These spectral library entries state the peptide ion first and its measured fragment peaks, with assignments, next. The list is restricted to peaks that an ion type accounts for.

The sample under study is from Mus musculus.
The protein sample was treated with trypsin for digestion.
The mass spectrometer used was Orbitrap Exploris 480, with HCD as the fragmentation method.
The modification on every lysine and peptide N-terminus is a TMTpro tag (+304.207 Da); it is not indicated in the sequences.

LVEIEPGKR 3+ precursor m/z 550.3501
175.1201 : 38 [y1]
305.2167 : 10 [intact tag]
372.7405 : 16 [y4-NH3 2+]
381.2540 : 100 [y4 2+]
390.3060 : 18 [a1]
418.3012 : 53 [b1]
502.3191 : 20 [y6 2+]
517.3706 : 37 [b2]
616.3756 : 10 [y8 2+]
646.4140 : 83 [b3]
744.4700 : 27 [y4-NH3]
759.4986 : 30 [b4]
761.5013 : 43 [y4]
873.5176 : 8 [y5-NH3]
888.5424 : 42 [b5]
890.5450 : 13 [y5]
1003.6295 : 12 [y6]
1132.6711 : 29 [y7]
1231.7383 : 34 [y8]
Reliability: confident

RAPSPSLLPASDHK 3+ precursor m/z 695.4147
169.0985 : 14 [internal-AP]
294.6956 : 36 [y2 2+]
305.2164 : 30 [intact tag]
358.7251 : 10 [b4 2+]
371.1588 : 15 [internal-PASD]
395.7262 : 22 [y4 2+]
441.7640 : 8 [b6-H2O 2+]
450.7681 : 29 [b6 2+]
451.3230 : 53 [y1]
461.3192 : 9 [b1]
479.7721 : 67 [y6 2+]
507.3108 : 81 [b7 2+]
563.8536 : 57 [b8 2+]
588.3841 : 65 [y2]
647.8984 : 14 [b10 2+]
685.3995 : 10 [y3-H2O]
689.4107 : 10 [p-H2O 3+]
699.4165 : 16 [b4-NH3]
703.4114 : 13 [y3]
748.9293 : 25 [b12 2+]
790.4427 : 29 [y4]
861.4820 : 15 [y5]
872.5366 : 9 [a6]
883.5017 : 9 [b6-NH3]
900.5290 : 32 [b6]
940.5239 : 9 [y6-H2O]
958.5351 : 100 [y6]
985.6191 : 39 [a7]
996.5869 : 12 [b7-NH3]
1013.6160 : 38 [b7]
1098.7030 : 69 [a8]
1126.6991 : 48 [b8]
1266.7902 : 10 [a10]
1294.7959 : 10 [b10]
1496.8492 : 29 [b12]
Reliability: confident

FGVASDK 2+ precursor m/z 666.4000
120.0815 : 11 [F immonium]
305.2162 : 51 [intact tag]
424.2906 : 32 [a1]
451.3229 : 100 [y1]
452.2862 : 52 [b1]
509.3078 : 48 [b2]
566.3510 : 21 [y2]
580.3841 : 31 [a3]
608.3770 : 70 [b3]
653.3832 : 47 [y3]
679.4149 : 55 [b4]
724.4216 : 64 [y4]
766.4468 : 17 [b5]
823.4875 : 10 [y5]
880.5134 : 43 [y6]
881.4700 : 41 [b6]
Reliability: confident

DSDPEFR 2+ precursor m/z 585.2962
120.0816 : 7 [F immonium]
158.0936 : 5 [y1-NH3]
175.1202 : 18 [y1]
199.1089 : 2 [internal-PE-CO]
227.1043 : 8 [internal-PE]
305.1630 : 8 [y2-NH3]
305.2167 : 1 [intact tag]
322.1896 : 37 [y2]
374.1739 : 2 [internal-PEF]
420.2444 : 4 [b1]
507.2776 : 2 [b2]
530.2755 : 2 [y4-H2O]
531.2598 : 11 [y4-NH3]
548.2864 : 100 [y4]
622.3047 : 37 [b3]
750.3464 : 7 [y6]
820.4063 : 2 [a5]
848.4011 : 5 [b5]
Reliability: probable

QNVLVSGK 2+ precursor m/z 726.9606
244.1315 : 11 [internal-VSG]
305.2157 : 56 [intact tag]
405.2813 : 16 [a1]
433.2767 : 35 [b1]
451.3228 : 100 [y1]
547.3204 : 43 [b2]
595.3782 : 50 [y3]
646.3901 : 39 [b3]
694.4476 : 32 [y4]
759.4728 : 52 [b4]
807.5317 : 21 [y5]
858.5449 : 32 [b5]
906.5984 : 12 [y6]
945.5770 : 11 [b6]
1020.6453 : 27 [y7]
Reliability: confident